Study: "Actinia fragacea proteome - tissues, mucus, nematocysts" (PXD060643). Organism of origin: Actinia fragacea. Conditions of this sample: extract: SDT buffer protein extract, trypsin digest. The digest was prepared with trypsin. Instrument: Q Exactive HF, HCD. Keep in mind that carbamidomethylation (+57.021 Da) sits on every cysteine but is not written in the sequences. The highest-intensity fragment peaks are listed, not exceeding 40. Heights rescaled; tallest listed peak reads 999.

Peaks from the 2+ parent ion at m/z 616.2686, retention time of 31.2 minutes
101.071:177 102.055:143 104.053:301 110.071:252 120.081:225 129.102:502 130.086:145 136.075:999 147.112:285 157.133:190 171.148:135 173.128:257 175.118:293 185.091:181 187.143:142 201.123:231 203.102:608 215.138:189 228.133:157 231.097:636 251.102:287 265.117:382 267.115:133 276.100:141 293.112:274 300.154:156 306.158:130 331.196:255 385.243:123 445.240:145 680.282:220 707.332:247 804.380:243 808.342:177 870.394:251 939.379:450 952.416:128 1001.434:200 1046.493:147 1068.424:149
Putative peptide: TEMYFDNPSK [confident, 99%]
Mods: none; Bonds covered: 6 of 9; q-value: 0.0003; Protein match: Uncharacterized protein LOC116307431 (LOC116307431, A0A6P8J1S5); Position in protein: 113-122; Neutral mass: 1230.523 Da; Stretches of unproven order: T1-E2, F5-D6, P8-S9
Peak identities: [(136.075, "immonium Y"), (231.097, "b2"), (203.102, "a2"), (129.102, "y1-H2O"), (104.053, "immonium M"), (147.112, "y1"), (331.196, "y3"), (870.394, "y7"), (707.332, "y6"), (120.081, "immonium F"), (1001.434, "y8"), (185.091, "int. PS"), (445.240, "y4"), (130.086, "y1-NH3"), (102.055, "immonium E")]